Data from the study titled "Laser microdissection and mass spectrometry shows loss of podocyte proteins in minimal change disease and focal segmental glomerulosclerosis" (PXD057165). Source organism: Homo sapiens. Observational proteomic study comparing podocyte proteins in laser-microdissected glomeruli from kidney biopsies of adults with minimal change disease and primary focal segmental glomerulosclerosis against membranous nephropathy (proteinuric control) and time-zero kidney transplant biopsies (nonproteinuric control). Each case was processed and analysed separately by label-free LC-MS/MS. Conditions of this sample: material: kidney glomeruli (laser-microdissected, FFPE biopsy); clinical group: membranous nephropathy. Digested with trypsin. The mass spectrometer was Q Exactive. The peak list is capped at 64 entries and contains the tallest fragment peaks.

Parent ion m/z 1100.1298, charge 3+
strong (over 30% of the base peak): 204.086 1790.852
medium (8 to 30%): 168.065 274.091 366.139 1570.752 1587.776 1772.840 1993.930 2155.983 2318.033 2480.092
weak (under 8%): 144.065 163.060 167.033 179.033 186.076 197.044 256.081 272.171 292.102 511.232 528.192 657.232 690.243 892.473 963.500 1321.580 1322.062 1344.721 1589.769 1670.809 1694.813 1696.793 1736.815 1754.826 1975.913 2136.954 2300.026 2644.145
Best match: EMLHN[Glycan:HexNAc3Hex5NeuAc1]ATFC[Carbamidomethyl]LVPR
Conf.: 90%
Molecular formula: C134H216N24O67S2
Precursor error: +0.0 ppm
Taxon: Homo sapiens
Ion assignments:
  272.17 y2
  892.47 y7
  963.50 y8
  511.23 b4
  144.07 HexNAc fragment oxonium
  168.07 HexNAc-2H2O oxonium
  186.08 HexNAc-H2O oxonium
  204.09 HexNAc oxonium
  274.09 NeuAc-H2O oxonium
  292.10 NeuAc oxonium
  366.14 HexHexNAc oxonium
  528.19 Hex2HexNAc oxonium
  657.23 HexHexNAcNeuAc oxonium
  1587.78 Y0
  1790.85 Y1
  1993.93 Y2
  2155.98 Y3
  2318.03 Y4
  2480.09 Y5